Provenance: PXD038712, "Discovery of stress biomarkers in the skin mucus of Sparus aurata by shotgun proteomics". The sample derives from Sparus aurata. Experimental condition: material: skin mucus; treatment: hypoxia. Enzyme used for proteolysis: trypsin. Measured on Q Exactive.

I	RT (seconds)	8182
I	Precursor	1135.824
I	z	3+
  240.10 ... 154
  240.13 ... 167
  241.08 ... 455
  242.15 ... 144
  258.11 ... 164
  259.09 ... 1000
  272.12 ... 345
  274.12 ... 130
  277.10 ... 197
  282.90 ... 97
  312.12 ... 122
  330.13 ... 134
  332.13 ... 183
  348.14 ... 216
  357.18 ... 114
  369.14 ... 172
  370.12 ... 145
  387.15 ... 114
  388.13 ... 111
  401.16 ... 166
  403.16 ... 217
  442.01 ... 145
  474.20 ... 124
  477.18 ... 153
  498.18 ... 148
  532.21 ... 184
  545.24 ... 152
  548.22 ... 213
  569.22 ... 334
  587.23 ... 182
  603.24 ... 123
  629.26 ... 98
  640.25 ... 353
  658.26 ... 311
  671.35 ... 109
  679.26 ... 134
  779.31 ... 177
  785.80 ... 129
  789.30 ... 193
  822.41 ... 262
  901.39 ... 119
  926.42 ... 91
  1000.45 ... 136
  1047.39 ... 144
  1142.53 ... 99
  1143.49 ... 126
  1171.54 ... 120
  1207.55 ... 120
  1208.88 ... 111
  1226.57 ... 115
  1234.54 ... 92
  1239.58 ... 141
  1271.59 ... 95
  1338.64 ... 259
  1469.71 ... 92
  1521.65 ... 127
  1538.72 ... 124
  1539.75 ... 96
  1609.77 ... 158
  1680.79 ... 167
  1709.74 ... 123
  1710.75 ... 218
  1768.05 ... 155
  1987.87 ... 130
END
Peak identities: 277.10 -> y2 +EE, 348.14 -> y3 +A, 477.18 -> y4 +E, 548.22 -> y5 +A, 679.26 -> y6 +M, 259.09 -> b2 +EE, 388.13 -> b3 +E, 587.23 -> b5 +QA, 658.26 -> b6 +A, 789.30 -> b7 +M, 1047.39 -> b9 +EE, 1143.49 -> b20 2+, 330.13 -> y3-H2O, 241.08 -> b2-H2O, 370.12 -> b3-H2O, 498.18 -> b4-H2O, 569.22 -> b5-H2O, 640.25 -> b6-H2O, 240.10 -> int. EQ-H2O, 240.13 -> int. PAA, 242.15 -> int. AAV, 258.11 -> int. EQ, 272.12 -> int. EAA, 274.12 -> int. AAM, 332.13 -> int. AME, 357.18 -> int. EQV, 369.14 -> int. EEQ-H2O, 387.15 -> int. EEQ, 401.16 -> int. AEAE, 403.16 -> int. AAME
Shortlist:
1) EEEQAAMEEPAAVEEKEQEQVEAAAMAEAEE | 0.90
Mods: none
Source protein: Keratin, type II cytoskeletal 8-like (LOC115583920, A0A671XHD7)
Location: 583-613
Species: Sparus aurata
Order taken from the database: Q4-A5, P10-Q20, V21-A25